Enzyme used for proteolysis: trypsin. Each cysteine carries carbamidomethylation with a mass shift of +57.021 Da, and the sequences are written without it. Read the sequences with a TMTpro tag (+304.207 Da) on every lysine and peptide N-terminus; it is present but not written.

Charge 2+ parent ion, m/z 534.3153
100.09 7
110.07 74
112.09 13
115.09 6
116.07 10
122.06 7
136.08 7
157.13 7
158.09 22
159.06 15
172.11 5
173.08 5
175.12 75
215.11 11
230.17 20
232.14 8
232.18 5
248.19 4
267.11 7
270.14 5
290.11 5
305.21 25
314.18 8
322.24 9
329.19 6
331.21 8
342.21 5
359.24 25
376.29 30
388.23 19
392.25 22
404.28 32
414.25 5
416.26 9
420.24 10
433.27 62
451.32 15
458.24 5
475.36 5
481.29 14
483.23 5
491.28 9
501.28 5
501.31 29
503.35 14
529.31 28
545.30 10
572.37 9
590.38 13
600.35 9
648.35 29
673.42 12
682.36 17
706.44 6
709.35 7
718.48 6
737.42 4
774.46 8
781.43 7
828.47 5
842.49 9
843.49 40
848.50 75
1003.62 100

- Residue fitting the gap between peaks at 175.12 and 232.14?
  A gap of 57.02 fits glycine (G), residue mass 57.02.

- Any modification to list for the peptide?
  Yes. Reportable: oxidation on M4.

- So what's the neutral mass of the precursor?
  Evaluating 2 × (m/z − 1.00728) gives 1066.616 Da.

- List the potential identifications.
  #1 VVSM[+15.9949]VGR - 99%

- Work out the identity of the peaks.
  * 112.09 = Imm-R-NH3
* 158.09 = y1-NH3
* 175.12 = y1
* 215.11 = y2-NH3
* 232.14 = y2
* 305.21 = tag ion
* 314.18 = y3-NH3
* 331.21 = y3
* 376.29 = a1
* 404.28 = b1
* 414.25 = y4-CH4SO
* 475.36 = a2
* 501.28 = y5-CH4SO
* 503.35 = b2
* 572.37 = b3-H2O
* 590.38 = b3
* 600.35 = y6-CH4SO
* 673.42 = b4-CH4SO
* 737.42 = b4